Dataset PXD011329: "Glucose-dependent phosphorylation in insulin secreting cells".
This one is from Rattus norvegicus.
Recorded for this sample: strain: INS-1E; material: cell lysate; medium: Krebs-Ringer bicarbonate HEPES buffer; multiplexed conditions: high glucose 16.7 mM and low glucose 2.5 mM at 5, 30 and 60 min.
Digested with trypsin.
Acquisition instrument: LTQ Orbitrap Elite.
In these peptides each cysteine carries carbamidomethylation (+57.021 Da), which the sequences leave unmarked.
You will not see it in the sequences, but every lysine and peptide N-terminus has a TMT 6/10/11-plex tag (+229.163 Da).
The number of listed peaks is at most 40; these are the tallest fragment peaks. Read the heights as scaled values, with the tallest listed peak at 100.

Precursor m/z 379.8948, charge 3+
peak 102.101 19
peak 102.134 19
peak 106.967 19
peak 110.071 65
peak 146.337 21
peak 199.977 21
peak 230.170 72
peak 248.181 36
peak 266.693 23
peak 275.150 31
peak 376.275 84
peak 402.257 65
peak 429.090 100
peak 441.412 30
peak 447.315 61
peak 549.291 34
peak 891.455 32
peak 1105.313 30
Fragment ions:
  376.275 y(1)
  447.315 y(2)
  402.257 b(2)
  549.291 b(3)
  230.170 tag ion
What it could be:
  TAM[Oxidation]AAAK, 99%
Modified residues: oxidation on M3
Theoretical neutral mass: 1136.6629 Da
Share of listed intensity explained: 41%
Cleavages seen: 4 of 6
Order not shown by the fragments: T1-A2